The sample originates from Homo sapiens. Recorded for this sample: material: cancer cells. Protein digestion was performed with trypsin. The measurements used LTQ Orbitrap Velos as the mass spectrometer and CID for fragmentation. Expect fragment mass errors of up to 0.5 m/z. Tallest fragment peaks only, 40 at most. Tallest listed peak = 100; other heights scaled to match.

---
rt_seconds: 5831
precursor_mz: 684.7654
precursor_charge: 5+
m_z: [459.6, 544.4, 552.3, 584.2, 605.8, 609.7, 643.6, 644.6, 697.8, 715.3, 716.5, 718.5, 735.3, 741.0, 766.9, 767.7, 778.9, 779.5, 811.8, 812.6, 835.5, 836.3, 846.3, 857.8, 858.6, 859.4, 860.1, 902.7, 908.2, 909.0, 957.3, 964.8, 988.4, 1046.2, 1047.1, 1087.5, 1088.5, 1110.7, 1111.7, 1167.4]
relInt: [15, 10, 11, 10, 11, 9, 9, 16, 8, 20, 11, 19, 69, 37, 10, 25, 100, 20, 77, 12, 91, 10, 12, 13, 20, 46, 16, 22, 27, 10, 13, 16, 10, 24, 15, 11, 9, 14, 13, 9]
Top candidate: VGAGAPVYMAAVLEYLTAEILELAGNAARDN[Deamidated]KK [0.35]; or VGAGAPVYMAAVLEYLTAEILELAGN[Deamidated]AARDNKK [0.35]; or VGAGAPVYMAAVLEYLTAEILELAGNAAR[Deamidated]DNKK [0.10]
The peaks do not settle the modification site.
Measured neutral mass: 3418.791 Da
Fragment ions (top candidate):
mz,ion
644.6,y12++
857.8,y16++
908.2,y17++
605.8,y17+++
964.8,y18++
1110.7,y20++
741.0,y20+++
1167.4,y21++
778.9,y21+++
811.8,y22+++
835.5,y23+++
902.7,y25+++
552.3,b7+
715.3,b8+
846.3,b9+
988.4,b11+
1087.5,b12+
1046.2,y19++ or y29+++
716.5,b8+ iso1
1088.5,b12+ iso1